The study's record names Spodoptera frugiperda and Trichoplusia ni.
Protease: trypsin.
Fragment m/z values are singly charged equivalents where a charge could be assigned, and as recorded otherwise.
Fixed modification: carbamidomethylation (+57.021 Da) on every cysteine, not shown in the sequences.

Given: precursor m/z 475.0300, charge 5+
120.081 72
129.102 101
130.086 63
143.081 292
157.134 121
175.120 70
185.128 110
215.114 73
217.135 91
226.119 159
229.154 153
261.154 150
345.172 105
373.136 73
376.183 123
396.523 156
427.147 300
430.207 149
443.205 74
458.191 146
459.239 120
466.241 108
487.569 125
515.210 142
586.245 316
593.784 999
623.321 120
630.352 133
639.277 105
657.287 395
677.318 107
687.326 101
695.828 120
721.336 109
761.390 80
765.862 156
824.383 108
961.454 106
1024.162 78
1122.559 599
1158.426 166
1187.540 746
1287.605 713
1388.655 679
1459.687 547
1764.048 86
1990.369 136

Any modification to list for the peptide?
Yes. Reportable: oxidation on M20.

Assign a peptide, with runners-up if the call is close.
QDEAAAALAAATTPQHHHVM[Oxidation]ER 0.99

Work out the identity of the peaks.
143.081 is internal AA, 157.134 is internal AL-28, 175.120 is y1, 185.128 is internal AL, 226.119 is internal PQ, 373.136 is b3, 427.147 is b4-17, 515.210 is b5, 586.245 is b6, 593.784 is y9^2, 639.277 is b7-18, 657.287 is b7, 687.326 is y5, 721.336 is y12-18^2, 765.862 is y13^2, 824.383 is y6, 961.454 is y7, 1122.559 is y9-64, 1287.605 is y10, 1388.655 is y11, 1459.687 is y12

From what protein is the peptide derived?
Moesin/ezrin/radixin homolog 1 (LOC113501302, A0A7E5WBV4, Trichoplusia ni), residues 467 to 488.

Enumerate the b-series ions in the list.
b3, b5, b6 and b7.